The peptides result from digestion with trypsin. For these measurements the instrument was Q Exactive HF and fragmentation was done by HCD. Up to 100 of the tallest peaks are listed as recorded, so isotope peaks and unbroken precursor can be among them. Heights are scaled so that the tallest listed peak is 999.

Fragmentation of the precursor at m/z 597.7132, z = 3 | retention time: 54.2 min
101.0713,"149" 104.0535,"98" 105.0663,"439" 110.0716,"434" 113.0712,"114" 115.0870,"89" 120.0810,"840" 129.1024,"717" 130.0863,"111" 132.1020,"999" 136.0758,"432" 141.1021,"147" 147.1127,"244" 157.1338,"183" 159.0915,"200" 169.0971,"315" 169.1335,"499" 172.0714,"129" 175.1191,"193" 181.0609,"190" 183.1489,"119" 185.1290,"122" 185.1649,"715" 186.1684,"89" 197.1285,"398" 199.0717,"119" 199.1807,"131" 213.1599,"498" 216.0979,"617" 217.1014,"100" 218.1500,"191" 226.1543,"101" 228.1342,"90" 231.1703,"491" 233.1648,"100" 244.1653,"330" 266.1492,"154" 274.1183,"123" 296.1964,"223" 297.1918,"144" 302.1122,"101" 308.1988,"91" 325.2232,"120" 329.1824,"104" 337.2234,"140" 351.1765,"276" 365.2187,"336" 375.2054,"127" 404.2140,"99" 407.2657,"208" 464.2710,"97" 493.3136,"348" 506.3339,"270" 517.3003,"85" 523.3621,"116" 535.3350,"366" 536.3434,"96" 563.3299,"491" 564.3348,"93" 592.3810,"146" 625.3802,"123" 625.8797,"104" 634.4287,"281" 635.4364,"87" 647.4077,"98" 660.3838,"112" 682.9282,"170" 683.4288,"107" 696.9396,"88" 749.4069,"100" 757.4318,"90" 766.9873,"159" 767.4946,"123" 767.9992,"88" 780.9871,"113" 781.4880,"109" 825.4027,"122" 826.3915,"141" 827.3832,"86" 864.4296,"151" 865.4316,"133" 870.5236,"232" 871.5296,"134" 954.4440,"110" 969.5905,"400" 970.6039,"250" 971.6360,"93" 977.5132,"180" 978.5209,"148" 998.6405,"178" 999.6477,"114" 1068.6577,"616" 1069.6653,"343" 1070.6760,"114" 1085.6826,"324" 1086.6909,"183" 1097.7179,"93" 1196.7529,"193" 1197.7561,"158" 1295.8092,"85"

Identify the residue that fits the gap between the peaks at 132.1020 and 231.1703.
Gap of 99.0683 observed, consistent with residue mass 99.0684 for valine (V).

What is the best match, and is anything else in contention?
* VLVNHPPLVVKPAPVVL | 99%

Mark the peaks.
110.07 (immonium H), 132.10 (y1), 185.16 (a2), 186.17 (a2 13C), 213.16 (b2), 231.17 (y2), 266.15 (internal-PAP), 296.20 (internal-PVV), 297.19 (internal-KPA), 308.20 (internal-PPL), 325.22 (internal-VKP), 351.18 (internal-VNH), 365.22 (internal-PAPV), 407.27 (internal-PPLV), 506.33 (internal-PPLVV), 535.34 (a5), 536.34 (a5 13C), 563.33 (b5), 564.33 (b5 13C), 634.43 (internal-PPLVVK), 635.44 (internal-PPLVVK 13C), 647.41 (b12^2), 660.38 (b6), 682.93 (b13^2), 683.43 (b13^2 13C), 757.43 (b7), 780.99 (b15^2), 781.49 (b15^2 13C), 870.52 (b8), 871.53 (b8 13C), 969.59 (b9), 1068.66 (b10), 1069.67 (b10 13C), 1070.68 (b10 13C2), 1196.75 (b11), 1197.76 (b11 13C)